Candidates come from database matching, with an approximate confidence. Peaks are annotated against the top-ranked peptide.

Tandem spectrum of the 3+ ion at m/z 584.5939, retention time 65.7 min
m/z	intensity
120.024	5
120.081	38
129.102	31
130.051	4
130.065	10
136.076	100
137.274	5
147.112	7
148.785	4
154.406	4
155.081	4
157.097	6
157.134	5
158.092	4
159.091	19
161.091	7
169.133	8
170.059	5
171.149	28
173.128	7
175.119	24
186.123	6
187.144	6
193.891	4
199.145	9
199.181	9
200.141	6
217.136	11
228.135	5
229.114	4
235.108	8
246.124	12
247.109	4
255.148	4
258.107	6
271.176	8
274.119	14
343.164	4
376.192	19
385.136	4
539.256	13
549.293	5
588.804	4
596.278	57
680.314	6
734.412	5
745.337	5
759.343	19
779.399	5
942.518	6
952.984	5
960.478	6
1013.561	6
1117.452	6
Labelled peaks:
| m/z | ion |
|---|---|
| 175.119 | y1 |
| 376.192 | y3 |
| 539.256 | y4 |
| 596.278 | y5 |
| 759.343 | y6 |
| 1117.452 | y9 |
| 199.145 | b2 |
| 158.092 | y1-NH3 |
| 171.149 | a2 |
| 246.124 | int SW-CO |
| 274.119 | int SW |
| 136.076 | immonium Y |
| 159.091 | immonium W |
Call: VVSWYDNEYGYSNR
Match confidence: 99%
Alternative assignments: none
PTMs: none; Elemental formula: C79H106N20O26; Mass error: +0.7 ppm; Intensity explained: 52%; Cleavages seen: 7 of 13; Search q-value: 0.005; From protein: Glyceraldehyde-3-phosphate dehydrogenase (A0A3G2FQ33); Precursor neutral mass: 1750.760 Da; Order not shown by the fragments: S3-Y5, D6-E8, S12-N13

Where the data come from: Protease for the digest: trypsin. The instrument used was Q Exactive HF.